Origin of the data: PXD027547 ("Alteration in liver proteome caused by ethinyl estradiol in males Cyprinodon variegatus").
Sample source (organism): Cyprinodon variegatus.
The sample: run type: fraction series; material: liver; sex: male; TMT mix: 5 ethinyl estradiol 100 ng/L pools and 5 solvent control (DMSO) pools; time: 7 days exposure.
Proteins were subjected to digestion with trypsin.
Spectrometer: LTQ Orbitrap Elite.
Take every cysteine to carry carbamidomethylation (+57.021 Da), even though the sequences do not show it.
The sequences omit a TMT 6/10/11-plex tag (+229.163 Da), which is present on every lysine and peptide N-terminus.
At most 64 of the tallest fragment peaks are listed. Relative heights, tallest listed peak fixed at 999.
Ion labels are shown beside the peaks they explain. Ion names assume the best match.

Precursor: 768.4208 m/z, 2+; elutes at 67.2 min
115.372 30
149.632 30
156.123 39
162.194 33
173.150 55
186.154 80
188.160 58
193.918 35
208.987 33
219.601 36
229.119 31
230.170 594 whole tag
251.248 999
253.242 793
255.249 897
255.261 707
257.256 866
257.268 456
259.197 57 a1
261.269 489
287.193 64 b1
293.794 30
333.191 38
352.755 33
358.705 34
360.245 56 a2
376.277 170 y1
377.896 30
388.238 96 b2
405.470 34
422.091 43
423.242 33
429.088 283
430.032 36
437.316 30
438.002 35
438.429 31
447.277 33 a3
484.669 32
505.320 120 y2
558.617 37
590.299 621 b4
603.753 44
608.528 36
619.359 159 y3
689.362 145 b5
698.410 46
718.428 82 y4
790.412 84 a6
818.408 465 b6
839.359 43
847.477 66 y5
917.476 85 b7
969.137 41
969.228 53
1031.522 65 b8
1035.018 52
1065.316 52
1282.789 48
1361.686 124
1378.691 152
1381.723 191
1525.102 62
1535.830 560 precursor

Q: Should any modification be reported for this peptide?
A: The answer is no.

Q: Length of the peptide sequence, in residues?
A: 10 residues.

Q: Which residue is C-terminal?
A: K = lysine.

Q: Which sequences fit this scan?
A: GTSDVEVNEK
Match confidence: very high, 99%

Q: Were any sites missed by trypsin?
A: Zero missed sites.

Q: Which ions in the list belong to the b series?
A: b1, b2, b4, b5, b6, b7 and b8.